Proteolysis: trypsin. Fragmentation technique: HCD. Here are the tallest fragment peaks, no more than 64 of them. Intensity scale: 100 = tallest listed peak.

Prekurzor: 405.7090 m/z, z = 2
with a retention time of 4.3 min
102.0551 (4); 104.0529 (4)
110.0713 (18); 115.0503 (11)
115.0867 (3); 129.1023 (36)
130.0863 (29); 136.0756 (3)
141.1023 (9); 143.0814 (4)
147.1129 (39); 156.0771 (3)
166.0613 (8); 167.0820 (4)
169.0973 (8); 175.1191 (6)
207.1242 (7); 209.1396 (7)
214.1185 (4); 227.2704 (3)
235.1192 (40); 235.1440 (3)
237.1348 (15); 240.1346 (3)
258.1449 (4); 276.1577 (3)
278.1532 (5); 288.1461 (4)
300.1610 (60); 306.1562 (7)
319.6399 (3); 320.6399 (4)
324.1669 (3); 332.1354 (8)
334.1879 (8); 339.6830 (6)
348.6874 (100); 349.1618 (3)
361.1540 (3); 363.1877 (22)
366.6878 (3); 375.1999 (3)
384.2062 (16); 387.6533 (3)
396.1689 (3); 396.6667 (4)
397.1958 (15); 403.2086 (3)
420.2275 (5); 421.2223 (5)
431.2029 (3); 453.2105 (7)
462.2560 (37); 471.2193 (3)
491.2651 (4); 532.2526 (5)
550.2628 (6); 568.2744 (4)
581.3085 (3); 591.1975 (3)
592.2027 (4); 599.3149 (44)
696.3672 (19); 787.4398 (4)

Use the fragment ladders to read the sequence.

Taking the precursor at m/z 405.7090 with its charge of 2+, we get a neutral mass of 809.403 Da.

Reading the y ions from the C-terminus, with water plus a proton (19.018) as the start:
y1 147.1129: +128.0951 = K
y2 276.1577: +129.0448 = E
y3 363.1877: +87.0300 = S
y4 462.2560: +99.0683 = V
y5 599.3149: +137.0589 = H
y6 696.3672: +97.0523 = P
From the last y ion up to MH+: 114.04 = a gap consistent with N, or G + G

b series, N-terminal end first, starting from the mass of a proton (1.007):
b ion 115.0503: +114.0430 = a gap consistent with N, or G + G
b ion 349.1618: +234.1115 = maybe A + Y, or F + S, or H + P; order not shown

These singly charged ions give only part of the sequence: (114.0430 Da)PHVSEK.

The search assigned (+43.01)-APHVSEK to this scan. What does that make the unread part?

114.0430 Da is (+43.01)-A, whose residues add up to 114.043.
Whole peptide: calculated 809.403 Da, measured 809.403.

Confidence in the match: 85%
Ion assignments: 102.06 -> imm E | 110.07 -> imm H | 115.05 -> b1 | 129.10 -> y1-18 | 130.09 -> y1-17 | 147.11 -> y1 | 207.12 -> int PH-28 | 209.14 -> int HV-28 | 235.12 -> int PH | 237.13 -> int HV | 258.14 -> y2-18 | 276.16 -> y2 | 300.16 -> y5^2+ | 306.16 -> int HVS-18 | 324.17 -> int HVS | 334.19 -> int PHV | 339.68 -> y6-18^2+ | 348.69 -> y6^2+ | 349.16 -> b3 | 363.19 -> y3 | 397.20 -> p-17^2+ | 421.22 -> int PHVS | 453.21 -> int HVSE | 462.26 -> y4 | 550.26 -> int PHVSE | 581.31 -> y5-18 | 599.31 -> y5 | 696.37 -> y6